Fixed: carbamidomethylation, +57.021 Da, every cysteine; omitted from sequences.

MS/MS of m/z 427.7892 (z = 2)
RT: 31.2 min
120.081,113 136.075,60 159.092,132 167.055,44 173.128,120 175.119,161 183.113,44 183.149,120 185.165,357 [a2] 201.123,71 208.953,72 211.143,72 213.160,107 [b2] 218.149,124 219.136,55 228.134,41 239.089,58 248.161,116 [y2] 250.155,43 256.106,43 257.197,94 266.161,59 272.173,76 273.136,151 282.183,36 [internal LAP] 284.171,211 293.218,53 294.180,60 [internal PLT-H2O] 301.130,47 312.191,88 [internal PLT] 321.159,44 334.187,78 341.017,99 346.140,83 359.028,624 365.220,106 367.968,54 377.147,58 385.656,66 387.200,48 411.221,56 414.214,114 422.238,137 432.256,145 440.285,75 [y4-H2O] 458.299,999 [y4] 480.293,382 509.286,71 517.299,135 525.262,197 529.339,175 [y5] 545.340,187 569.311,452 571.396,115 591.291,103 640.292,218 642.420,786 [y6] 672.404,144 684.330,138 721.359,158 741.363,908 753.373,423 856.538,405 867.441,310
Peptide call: LVLAPLTK
Conf.: good
Alternatives: none in contention
Theoretical neutral mass: 853.5637 Da
Matched intensity: 26%
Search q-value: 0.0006
Protein's organism: Chlamydomonas reinhardtii
Measured neutral mass: 853.564 Da

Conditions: Derived from Chlamydomonas reinhardtii. Cleavage enzyme: trypsin. Acquisition instrument: Q Exactive HF.